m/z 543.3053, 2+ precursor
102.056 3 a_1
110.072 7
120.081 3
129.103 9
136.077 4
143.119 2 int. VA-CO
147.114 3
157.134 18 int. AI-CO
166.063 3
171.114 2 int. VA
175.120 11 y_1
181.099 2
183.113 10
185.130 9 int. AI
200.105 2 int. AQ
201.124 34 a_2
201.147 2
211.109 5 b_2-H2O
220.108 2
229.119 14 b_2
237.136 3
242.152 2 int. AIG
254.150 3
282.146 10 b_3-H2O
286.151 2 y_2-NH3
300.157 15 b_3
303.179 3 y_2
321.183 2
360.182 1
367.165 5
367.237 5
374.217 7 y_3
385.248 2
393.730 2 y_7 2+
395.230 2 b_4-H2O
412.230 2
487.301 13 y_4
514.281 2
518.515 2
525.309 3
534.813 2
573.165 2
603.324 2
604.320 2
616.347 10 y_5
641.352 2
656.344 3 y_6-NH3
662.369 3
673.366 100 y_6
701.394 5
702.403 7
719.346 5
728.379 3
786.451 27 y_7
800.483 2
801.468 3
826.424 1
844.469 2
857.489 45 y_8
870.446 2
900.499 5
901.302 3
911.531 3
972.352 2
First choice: EVAIGELAQR
Confidence: high, 99%
Modified residues: none; Elemental formula: C46H80N14O16; Calculated monoisotopic mass: 1084.5877 Da; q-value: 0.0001; Protein match: GDP-mannose 4,6 dehydratase (DEACI_0555, A0A8S0VW22); Species: Acididesulfobacillus acetoxydans; Neutral mass: 1084.596 Da; Order taken from the database: E1-V2

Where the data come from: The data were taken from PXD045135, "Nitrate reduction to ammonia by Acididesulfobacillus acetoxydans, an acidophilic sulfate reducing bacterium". The sample was sourced from Acididesulfobacillus acetoxydans. Conditions of this sample: strain: DSM 29876; material: cells; medium: anoxic basal medium with glycerol and yeast extract; time: mid-exponential phase; treatment: nitrate as electron acceptor (20 mM nitrate). Cleavage enzyme: trypsin. MS/MS on Orbitrap Exploris 480, fragmentation by HCD.